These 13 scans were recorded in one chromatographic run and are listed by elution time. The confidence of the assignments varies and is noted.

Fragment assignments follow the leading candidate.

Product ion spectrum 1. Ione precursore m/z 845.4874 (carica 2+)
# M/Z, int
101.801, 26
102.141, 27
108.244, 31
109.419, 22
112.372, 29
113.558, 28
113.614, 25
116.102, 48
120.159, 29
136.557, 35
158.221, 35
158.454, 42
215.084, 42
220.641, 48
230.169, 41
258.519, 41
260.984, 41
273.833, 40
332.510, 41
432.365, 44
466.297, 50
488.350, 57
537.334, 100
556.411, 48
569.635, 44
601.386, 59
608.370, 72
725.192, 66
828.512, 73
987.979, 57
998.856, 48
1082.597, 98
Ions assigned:
601.386 → y4
1082.597 → y9
466.297 → b2 +[TMT6plex]-VH
537.334 → b3 +A
608.370 → b4 +A
230.169 → intact tag
Top hit: [TMT6plex]-VHAAPPSEAPAGK[TMT6plex] 90%
Formula: C70[13C]8H126N18[15N]2O21
Neutral mass: 1688.960 Da
Order taken from the database: V1-H2, P5-A9, P10-K13

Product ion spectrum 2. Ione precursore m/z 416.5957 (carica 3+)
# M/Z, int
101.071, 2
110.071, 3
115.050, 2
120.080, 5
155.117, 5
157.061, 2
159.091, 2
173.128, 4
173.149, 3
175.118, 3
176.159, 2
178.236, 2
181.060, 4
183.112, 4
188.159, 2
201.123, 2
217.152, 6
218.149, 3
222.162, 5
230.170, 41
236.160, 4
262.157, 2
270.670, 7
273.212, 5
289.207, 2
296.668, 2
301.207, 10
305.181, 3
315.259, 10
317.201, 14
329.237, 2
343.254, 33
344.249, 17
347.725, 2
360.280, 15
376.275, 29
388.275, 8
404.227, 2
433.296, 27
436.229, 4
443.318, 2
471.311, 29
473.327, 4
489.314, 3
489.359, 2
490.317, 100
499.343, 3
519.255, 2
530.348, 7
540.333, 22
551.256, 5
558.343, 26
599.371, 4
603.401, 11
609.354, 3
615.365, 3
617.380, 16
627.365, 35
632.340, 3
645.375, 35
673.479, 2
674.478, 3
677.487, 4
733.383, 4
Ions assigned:
376.275 → y1 +K[TMT6plex]
433.296 → y2 +G
217.152 → y2^2
490.317 → y3 +G
603.401 → y4 +L
343.254 → b1 +[TMT6plex]-I
471.311 → b2 +Q
558.343 → b3 +S
645.375 → b4 +S
540.333 → b3-H2O
627.365 → b4-H2O
315.259 → a1
443.318 → a2
530.348 → a3
617.380 → a4
115.050 → int. GG
173.128 → int. SL-CO
183.112 → int. SL-H2O
201.123 → int. SL
101.071 → imm Q
230.170 → intact tag
Top hit: [TMT6plex]-IQSSLGGK[TMT6plex] 99%
Formula: C49[13C]8H100N12[15N]2O16
Neutral mass: 1246.765 Da
Order taken from the database: none

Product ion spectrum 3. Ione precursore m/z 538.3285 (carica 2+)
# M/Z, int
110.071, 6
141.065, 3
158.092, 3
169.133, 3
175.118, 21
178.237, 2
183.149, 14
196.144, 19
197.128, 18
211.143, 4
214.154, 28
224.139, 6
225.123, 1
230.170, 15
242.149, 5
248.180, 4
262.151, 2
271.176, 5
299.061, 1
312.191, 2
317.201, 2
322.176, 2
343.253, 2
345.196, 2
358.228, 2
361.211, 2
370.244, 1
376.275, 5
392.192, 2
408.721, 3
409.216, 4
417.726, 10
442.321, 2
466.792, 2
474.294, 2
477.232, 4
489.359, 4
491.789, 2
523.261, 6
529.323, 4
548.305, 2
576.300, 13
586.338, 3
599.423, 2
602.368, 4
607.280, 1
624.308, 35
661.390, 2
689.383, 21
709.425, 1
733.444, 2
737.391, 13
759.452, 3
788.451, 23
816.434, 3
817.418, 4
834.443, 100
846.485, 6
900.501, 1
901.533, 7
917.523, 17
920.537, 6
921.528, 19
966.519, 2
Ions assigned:
175.118 → y1 +R
599.423 → y5
759.452 → y6 +C[Carbamidomethyl]
317.201 → b1 +[TMT6plex]-S
477.232 → b2 +C[Carbamidomethyl]
576.300 → b3 +V
689.383 → b4 +I
788.451 → b5 +V
901.533 → b6 +I
158.092 → y1-NH3
271.176 → y2-NH3
370.244 → y3-NH3
548.305 → a3
661.390 → a4
529.323 → prec-H2O^2
230.170 → intact tag
Top hit: [TMT6plex]-SC[Carbamidomethyl]VIVIR 95% / [TMT6plex]-SC[Carbamidomethyl]VIVLR 5%
I/L variants: identical fragment masses.
Formula: C44[13C]4H87N12[15N]O12S
Neutral mass: 1074.642 Da
Order taken from the database: none

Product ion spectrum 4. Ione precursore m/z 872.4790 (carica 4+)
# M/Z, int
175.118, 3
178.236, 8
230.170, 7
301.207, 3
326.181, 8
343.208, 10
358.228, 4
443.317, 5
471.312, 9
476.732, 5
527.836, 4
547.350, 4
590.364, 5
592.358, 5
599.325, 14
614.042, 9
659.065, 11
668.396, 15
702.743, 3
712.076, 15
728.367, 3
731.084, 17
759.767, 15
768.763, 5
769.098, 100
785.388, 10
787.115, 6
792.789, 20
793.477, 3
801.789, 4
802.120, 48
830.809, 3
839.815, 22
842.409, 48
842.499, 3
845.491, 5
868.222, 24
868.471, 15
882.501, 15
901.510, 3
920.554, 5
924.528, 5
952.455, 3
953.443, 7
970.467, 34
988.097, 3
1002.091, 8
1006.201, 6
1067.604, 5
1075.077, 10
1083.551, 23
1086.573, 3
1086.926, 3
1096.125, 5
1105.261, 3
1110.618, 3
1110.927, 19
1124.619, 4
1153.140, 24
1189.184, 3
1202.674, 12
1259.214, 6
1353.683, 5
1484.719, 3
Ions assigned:
175.118 → y1 +R
343.208 → y3 +PA
599.325 → y6 +GQA
728.367 → y7 +E
785.388 → y8 +G
842.409 → y9 +G
970.467 → y10 +Q
1083.551 → y11 +L
1353.683 → y14 +GNV
1484.719 → y15 +M
1006.201 → y24^3
301.207 → b1 +[TMT6plex]-A
358.228 → b2 +G
471.312 → b3 +I
527.836 → b6^2 +PK[TMT6plex]E
592.358 → b7^2 +E
547.350 → b9^3 +VK[TMT6plex]
590.364 → b10^3 +E
920.554 → b11^2 +A
614.042 → b11^3
1002.091 → b12^2 +Y
668.396 → b12^3
1067.604 → b13^2 +M
712.076 → b13^3
1096.125 → b14^2 +G
731.084 → b14^3
1153.140 → b15^2 +N
769.098 → b15^3
1202.674 → b16^2 +V
802.120 → b16^3
1259.214 → b17^2 +L
839.815 → b17^3
882.501 → b18^3 +Q
901.510 → b19^3 +G
326.181 → y3-NH3
952.455 → y10-H2O
953.443 → y10-NH3
476.732 → y10-H2O^2
443.317 → a3
868.222 → prec-NH3^4
230.170 → intact tag
868.471 → prec-NH3^4 M+1
Top hit: [TMT6plex]-AGIPK[TMT6plex]EEVK[TMT6plex]EAYMGNVLQGGEGQAPAR 99%
Formula: C144[13C]12H255N38[15N]3O46S
Neutral mass: 3485.887 Da
Order taken from the database: P4-E6, V8-K9, G22-A24, P25-A26

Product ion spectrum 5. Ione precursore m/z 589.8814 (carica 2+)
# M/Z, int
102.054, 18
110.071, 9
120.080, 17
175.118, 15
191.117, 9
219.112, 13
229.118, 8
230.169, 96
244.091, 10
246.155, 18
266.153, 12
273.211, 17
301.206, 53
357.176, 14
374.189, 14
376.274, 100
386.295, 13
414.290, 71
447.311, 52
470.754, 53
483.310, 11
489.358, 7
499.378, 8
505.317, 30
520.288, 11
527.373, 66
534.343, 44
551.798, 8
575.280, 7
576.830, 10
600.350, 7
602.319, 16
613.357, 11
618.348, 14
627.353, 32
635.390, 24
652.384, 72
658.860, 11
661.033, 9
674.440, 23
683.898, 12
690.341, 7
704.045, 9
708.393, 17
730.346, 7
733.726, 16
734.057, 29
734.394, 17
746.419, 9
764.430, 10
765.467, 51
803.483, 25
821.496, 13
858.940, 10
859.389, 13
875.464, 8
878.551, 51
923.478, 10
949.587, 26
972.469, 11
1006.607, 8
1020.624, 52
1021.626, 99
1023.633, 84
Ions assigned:
175.118 → y1 +R
652.384 → y5
765.467 → y6 +L
878.551 → y7 +I
301.206 → b1 +[TMT6plex]-A
414.290 → b2 +I
527.373 → b3 +L
273.211 → a1
386.295 → a2
499.378 → a3
110.071 → imm H
230.169 → intact tag
Top hit: [TMT6plex]-AILVQHLR 35%
Neutral mass: 1177.748 Da

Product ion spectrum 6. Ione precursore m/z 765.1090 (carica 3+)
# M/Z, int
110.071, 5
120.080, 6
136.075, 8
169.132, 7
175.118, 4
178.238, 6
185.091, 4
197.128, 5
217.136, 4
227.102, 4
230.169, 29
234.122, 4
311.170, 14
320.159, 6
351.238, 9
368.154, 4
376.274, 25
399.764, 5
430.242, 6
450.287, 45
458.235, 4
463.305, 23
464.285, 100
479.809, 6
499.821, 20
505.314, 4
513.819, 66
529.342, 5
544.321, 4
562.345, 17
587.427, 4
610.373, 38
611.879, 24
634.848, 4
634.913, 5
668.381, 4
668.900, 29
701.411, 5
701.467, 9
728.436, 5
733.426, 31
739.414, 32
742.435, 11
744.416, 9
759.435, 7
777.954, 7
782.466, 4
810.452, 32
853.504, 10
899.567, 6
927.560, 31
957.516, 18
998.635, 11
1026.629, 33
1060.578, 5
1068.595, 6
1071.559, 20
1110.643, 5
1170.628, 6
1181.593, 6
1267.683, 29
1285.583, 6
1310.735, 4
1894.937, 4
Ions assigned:
376.274 → y1 +K[TMT6plex]
463.305 → y2 +S
610.373 → y3 +F
739.414 → y4 +E
810.452 → y5 +A
957.516 → y6 +F
1071.559 → y7 +N
1170.628 → y8 +V
1267.683 → y9 +P
587.427 → b1 +[TMT6plex]-K[TMT6plex]
701.467 → b2 +N
351.238 → b2^2
399.764 → b3^2 +P
927.560 → b4 +E
464.285 → b4^2
1026.629 → b5 +V
513.819 → b5^2
562.345 → b6^2 +P
611.879 → b7^2 +V
668.900 → b8^2 +N
742.435 → b9^2 +F
777.954 → b10^2 +A
733.426 → b9-H2O^2
899.567 → a4
998.635 → a5
759.435 → prec-NH3^3
169.132 → int. VP-CO
197.128 → int. VP
227.102 → int. PE
311.170 → int. PVN
458.235 → int. PVNF
120.080 → imm F
230.169 → intact tag
Top hit: [TMT6plex]-K[TMT6plex]NPEVPVNFAEFSK[TMT6plex] 99%
Formula: C98[13C]12H172N21[15N]3O28
Neutral mass: 2292.305 Da
Order taken from the database: none

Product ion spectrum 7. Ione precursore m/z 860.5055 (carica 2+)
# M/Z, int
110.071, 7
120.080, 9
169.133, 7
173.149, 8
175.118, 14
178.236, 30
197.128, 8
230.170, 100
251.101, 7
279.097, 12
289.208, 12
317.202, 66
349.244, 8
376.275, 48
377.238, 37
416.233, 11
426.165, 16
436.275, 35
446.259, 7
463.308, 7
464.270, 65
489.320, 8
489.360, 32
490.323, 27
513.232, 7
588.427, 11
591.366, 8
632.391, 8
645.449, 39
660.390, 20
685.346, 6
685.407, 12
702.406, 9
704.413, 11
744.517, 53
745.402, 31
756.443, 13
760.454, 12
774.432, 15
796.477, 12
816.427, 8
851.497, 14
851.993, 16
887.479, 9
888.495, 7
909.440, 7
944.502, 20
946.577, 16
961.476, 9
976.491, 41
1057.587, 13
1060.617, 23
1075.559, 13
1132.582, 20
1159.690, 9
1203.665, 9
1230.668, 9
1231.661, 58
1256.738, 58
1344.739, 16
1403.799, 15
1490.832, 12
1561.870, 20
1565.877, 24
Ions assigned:
376.275 → y1 +K[TMT6plex]
489.360 → y2 +L
588.427 → y3 +V
645.449 → y4 +G
744.517 → y5 +V
946.577 → y7 +SD
1060.617 → y8 +N
1159.690 → y9 +V
1256.738 → y10 +P
1403.799 → y11 +F
702.406 → y11^2
317.202 → b1 +[TMT6plex]-S
464.270 → b2 +F
660.390 → b4 +PV
774.432 → b5 +N
976.491 → b7 +SD
1075.559 → b8 +V
1132.582 → b9 +G
1344.739 → b11 +VL
446.259 → b2-H2O
289.208 → a1
436.275 → a2
632.391 → a4
851.497 → prec-H2O^2
851.993 → prec-NH3^2
169.133 → int. PV-CO
197.128 → int. PV
513.232 → int. PVNSD
120.080 → imm F
230.170 → intact tag
Top hit: [TMT6plex]-SFPVNSDVGVLK[TMT6plex] 99%
Formula: C73[13C]8H132N16[15N]2O22
Neutral mass: 1718.996 Da
Order taken from the database: S6-D7

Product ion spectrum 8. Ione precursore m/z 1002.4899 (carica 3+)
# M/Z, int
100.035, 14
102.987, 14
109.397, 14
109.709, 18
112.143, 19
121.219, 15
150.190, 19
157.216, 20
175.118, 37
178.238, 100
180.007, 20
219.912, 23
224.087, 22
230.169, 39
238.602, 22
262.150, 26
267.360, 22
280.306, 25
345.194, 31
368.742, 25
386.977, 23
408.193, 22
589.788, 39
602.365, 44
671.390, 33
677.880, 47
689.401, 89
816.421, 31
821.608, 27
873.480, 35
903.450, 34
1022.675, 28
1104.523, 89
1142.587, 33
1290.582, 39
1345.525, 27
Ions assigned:
175.118 → y1 +R
262.150 → y2 +S
816.421 → y7
903.450 → y8 +S
1104.523 → y11 +GGS
1290.582 → y13 +GE
602.365 → b4
689.401 → b5 +S
873.480 → b7 +PS
1142.587 → b10 +GPD
671.390 → b5-H2O
230.169 → intact tag
Top hit: [TMT6plex]-ATLSSPSGPDLMSELGEGGSSPQTEVSR 90%
Formula: C121[13C]4H206N33[15N]O49S
Neutral mass: 3004.448 Da
Order taken from the database: A1-S4, P6-S7, G8-D10, L11-L15, G16-E17, G18-S20, P22-V26

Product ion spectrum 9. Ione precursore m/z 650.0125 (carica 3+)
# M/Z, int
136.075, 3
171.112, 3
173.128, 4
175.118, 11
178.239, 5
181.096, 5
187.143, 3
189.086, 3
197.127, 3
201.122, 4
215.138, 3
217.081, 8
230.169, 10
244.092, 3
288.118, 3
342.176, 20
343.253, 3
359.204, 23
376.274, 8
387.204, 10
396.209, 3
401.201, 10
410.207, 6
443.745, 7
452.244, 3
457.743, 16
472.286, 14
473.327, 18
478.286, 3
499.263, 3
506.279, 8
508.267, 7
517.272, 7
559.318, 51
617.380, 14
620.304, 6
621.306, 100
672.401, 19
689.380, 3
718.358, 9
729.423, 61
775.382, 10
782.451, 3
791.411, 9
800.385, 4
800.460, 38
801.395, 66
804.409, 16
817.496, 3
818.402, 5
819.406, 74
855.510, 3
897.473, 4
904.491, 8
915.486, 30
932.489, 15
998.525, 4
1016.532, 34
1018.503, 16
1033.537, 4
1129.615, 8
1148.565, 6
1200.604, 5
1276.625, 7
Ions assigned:
175.118 → y1 +R
359.204 → y3 +PS
472.286 → y4 +L
559.318 → y5 +S
672.401 → y6 +L
729.423 → y7 +G
800.460 → y8 +A
915.486 → y9 +D
1016.532 → y10 +T
1129.615 → y11 +I
506.279 → b2 +[TMT6plex]-EF
621.306 → b3 +D
718.358 → b4 +P
819.406 → b5 +T
932.489 → b6 +I
1033.537 → b7 +T
1148.565 → b8 +D
1276.625 → b10 +AG
342.176 → y3-NH3
782.451 → y8-H2O
897.473 → y9-H2O
998.525 → y10-H2O
801.395 → b5-H2O
478.286 → a2
791.411 → a5
904.491 → a6
171.112 → int. GL
173.128 → int. LS-CO
187.143 → int. TI-CO
189.086 → int. TD-CO
197.127 → int. TI-H2O
201.122 → int. LS
215.138 → int. TI
217.081 → int. TD
244.092 → int. DAG
288.118 → int. TDA
401.201 → int. ITDA
230.169 → intact tag
Top hit: [TMT6plex]-EFDPTITDAGLSLPSR 99%
Formula: C83[13C]4H139N20[15N]O29
Neutral mass: 1947.016 Da
Order taken from the database: E1-F2, P14-S15

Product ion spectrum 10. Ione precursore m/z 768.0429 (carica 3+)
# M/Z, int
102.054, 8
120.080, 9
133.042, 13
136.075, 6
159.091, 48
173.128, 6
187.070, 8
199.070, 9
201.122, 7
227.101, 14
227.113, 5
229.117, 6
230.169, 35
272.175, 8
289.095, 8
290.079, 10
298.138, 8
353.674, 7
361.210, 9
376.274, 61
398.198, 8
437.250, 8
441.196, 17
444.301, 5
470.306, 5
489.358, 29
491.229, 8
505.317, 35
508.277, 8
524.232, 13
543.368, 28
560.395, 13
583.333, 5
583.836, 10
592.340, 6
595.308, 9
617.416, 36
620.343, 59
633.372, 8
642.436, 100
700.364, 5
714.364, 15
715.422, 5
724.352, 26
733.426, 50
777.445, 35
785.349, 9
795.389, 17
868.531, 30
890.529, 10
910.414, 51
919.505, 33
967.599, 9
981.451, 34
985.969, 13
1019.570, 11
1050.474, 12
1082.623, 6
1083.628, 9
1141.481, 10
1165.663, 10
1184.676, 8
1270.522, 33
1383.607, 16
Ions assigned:
376.274 → y1 +K[TMT6plex]
505.317 → y2 +E
620.343 → y3 +D
733.426 → y4 +I
919.505 → y5 +W
361.210 → b1 +[TMT6plex]-M
508.277 → b2 +F
595.308 → b3 +S
724.352 → b4 +E
795.389 → b5 +A
910.414 → b6 +D
981.451 → b7 +A
1141.481 → b8 +C[Carbamidomethyl]
1270.522 → b9 +E
1383.607 → b10 +L
715.422 → y4-H2O
187.070 → int. AD
201.122 → int. ID-CO
229.117 → int. ID
290.079 → int. C[Carbamidomethyl]E
102.054 → imm E
120.080 → imm F
133.042 → imm C(cam)
159.091 → imm W
230.169 → intact tag
Top hit: [TMT6plex]-MFSEADAC[Carbamidomethyl]ELWIDEK[TMT6plex] 99%
Formula: C96[13C]8H158N20[15N]2O32S2
Neutral mass: 2301.107 Da
Order taken from the database: none

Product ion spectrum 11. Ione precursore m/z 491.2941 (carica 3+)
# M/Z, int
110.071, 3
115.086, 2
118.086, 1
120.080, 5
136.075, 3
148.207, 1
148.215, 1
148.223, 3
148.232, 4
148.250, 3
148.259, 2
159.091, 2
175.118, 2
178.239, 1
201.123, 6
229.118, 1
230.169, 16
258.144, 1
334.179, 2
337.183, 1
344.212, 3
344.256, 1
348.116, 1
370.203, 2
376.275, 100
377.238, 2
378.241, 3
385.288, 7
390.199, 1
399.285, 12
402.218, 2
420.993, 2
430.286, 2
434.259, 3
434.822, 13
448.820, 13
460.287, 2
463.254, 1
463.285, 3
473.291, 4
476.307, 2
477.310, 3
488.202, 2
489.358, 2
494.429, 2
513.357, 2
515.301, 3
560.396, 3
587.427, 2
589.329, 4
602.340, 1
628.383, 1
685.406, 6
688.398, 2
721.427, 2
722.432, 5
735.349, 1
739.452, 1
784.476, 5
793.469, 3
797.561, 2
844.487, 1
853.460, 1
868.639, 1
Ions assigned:
175.118 → y1 +R
460.287 → y4 +ALT
589.329 → y5 +E
688.398 → y6 +V
844.487 → y8 +GV
402.218 → b2 +[TMT6plex]-GD
515.301 → b3 +L
628.383 → b4 +I
685.406 → b5 +G
784.476 → b6 +V
230.169 → intact tag
Top hit: [TMT6plex]-GDLIGVVEALTR 90%
Formula: C62[13C]4H115N16[15N]O20
Neutral mass: 1470.860 Da
Order taken from the database: G1-D2, A9-T11

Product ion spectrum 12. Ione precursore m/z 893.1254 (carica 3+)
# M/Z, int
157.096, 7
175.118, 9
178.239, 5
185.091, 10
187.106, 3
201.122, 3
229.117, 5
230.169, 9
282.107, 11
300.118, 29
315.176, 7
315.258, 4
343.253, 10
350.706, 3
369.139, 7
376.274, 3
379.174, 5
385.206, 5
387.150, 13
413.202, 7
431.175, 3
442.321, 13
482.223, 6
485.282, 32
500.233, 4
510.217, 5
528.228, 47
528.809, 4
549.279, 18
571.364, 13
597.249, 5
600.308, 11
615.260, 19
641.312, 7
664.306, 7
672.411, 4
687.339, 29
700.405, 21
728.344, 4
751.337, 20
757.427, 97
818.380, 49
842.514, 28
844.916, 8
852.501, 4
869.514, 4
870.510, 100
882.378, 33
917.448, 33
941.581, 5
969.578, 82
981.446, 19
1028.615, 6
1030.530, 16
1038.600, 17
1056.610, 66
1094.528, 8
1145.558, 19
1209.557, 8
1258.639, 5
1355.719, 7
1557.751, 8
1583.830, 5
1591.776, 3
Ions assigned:
175.118 → y1 +R
379.174 → y3 +GM[Oxidation]
549.279 → y5 +GL
664.306 → y6 +D
751.337 → y7 +S
882.378 → y8 +M
981.446 → y9 +V
1094.528 → y10 +L
1209.557 → y11 +D
343.253 → b1 +[TMT6plex]-L
442.321 → b2 +V
571.364 → b3 +E
700.405 → b4 +E
757.427 → b5 +G
870.510 → b6 +I
969.578 → b7 +V
1056.610 → b8 +S
1355.719 → b11 +PSD
1583.830 → b13 +LD
315.176 → y3-CH4SO
485.282 → y5-CH4SO
600.308 → y6-CH4SO
687.339 → y7-CH4SO
818.380 → y8-CH4SO
917.448 → y9-CH4SO
482.223 → y9-H2O^2
1030.530 → y10-CH4SO
1145.558 → y11-CH4SO
1258.639 → y12-CH4SO
1557.751 → y15-CH4SO
852.501 → b6-H2O
1038.600 → b8-H2O
315.258 → a1
672.411 → a4
842.514 → a6
941.581 → a7
1028.615 → a8
157.096 → int. SP-CO
185.091 → int. SP
187.106 → int. VS
201.122 → int. VE-CO
229.117 → int. VE
282.107 → int. PSD-H2O
300.118 → int. PSD
387.150 → int. SPSD
413.202 → int. PSDL
431.175 → int. SDLD
528.228 → int. PSDLD
641.312 → int. PSDLDL
230.169 → intact tag
Top hit: [TMT6plex]-LVEEGIVSPSDLDLVMSDGLGM[Oxidation]R 99%
Formula: C111[13C]4H194N27[15N]O40S2
Neutral mass: 2676.354 Da
Order taken from the database: P9-D11, G19-L20, G21-M22

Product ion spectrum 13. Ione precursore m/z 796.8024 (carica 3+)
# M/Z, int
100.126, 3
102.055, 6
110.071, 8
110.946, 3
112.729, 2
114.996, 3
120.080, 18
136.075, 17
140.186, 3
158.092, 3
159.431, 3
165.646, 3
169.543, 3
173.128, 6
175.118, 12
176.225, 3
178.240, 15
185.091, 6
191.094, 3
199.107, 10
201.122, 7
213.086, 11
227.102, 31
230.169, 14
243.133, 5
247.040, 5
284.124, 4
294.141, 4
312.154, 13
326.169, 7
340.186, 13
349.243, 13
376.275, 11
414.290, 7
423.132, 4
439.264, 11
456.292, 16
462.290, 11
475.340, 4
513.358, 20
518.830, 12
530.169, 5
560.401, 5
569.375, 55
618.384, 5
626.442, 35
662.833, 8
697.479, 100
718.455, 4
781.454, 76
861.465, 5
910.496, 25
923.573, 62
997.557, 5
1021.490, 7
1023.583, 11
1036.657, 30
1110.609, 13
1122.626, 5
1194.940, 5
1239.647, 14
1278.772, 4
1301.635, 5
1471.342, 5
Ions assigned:
175.118 → y1 +R
456.292 → y4 +PAL
569.375 → y5 +L
781.454 → y7 +PD
910.496 → y8 +E
1023.583 → y9 +L
1110.609 → y10 +S
1239.647 → y11 +E
414.290 → b2 +[TMT6plex]-AL
513.358 → b3 +V
626.442 → b4 +L
697.479 → b5 +A
923.573 → b7 +PE
1036.657 → b8 +L
1278.772 → b10 +LE
158.092 → y1-NH3
439.264 → y4-NH3
173.128 → int. SL-CO
185.091 → int. PD-CO
199.107 → int. PE-CO
201.122 → int. SL
213.086 → int. PD
227.102 → int. PE
243.133 → int. EL
326.169 → int. PDL
340.186 → int. PEL
102.055 → imm E
230.169 → intact tag
Top hit: [TMT6plex]-ALVLAPELLESLEPDLPALR 99%
Formula: C107[13C]4H187N24[15N]O32
Neutral mass: 2387.385 Da
Order taken from the database: A1-L2, P6-E7, P14-D15, P17-L19

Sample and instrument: The sample was obtained from Felis catus. Sample details: material: kidney cortex. The proteins underwent trypsin digestion. Mass spectrometer used: Orbitrap Fusion Lumos.